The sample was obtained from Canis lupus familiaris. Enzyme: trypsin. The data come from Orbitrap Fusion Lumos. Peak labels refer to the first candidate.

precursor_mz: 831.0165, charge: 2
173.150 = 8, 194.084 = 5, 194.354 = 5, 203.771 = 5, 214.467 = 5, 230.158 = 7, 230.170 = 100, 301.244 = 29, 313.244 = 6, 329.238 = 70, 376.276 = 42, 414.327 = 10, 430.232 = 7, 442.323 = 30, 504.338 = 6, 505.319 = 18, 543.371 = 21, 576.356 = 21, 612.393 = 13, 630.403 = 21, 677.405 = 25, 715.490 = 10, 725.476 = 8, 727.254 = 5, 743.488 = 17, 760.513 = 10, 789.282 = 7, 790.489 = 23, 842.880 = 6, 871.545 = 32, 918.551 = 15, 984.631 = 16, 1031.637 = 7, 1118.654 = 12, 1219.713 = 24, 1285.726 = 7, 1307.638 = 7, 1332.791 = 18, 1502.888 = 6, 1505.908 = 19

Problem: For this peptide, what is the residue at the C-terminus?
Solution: Lysine, K.

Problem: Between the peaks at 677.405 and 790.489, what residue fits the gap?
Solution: Observed 113.084, residue mass 113.084, matched to leucine or isoleucine (L/I).

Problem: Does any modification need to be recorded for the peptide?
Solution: Yes, this peptide has a TMT 6/10/11-plex tag on the N-terminus and a TMT 6/10/11-plex tag on K11.

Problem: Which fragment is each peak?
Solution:
* 376.276 = y1
* 505.319 = y2
* 576.356 = y3
* 677.405 = y4
* 790.489 = y5
* 918.551 = y6
* 1031.637 = y7
* 1118.654 = y8
* 1219.713 = y9
* 1332.791 = y10
* 329.238 = b1
* 442.323 = b2
* 543.371 = b3
* 630.403 = b4
* 743.488 = b5
* 871.545 = b6
* 984.631 = b7
* 612.393 = b4-18
* 725.476 = b5-18
* 301.244 = a1
* 414.327 = a2
* 715.490 = a5
* 430.232 = internal TSLQ
* 230.170 = cleaved tag

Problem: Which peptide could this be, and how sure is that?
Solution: [+229.1629]-VITSLQLTAEK[+229.1629] [0.99]

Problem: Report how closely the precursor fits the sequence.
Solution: Computed m/z 831.0161, giving +0.5 ppm error.

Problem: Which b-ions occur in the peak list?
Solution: b1, b2, b3, b4, b5, b6 and b7.

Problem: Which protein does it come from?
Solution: Peroxiredoxin-6 (PRDX6, A0A8C0SEH4), residues 163 to 173.

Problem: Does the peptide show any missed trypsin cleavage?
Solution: There are none.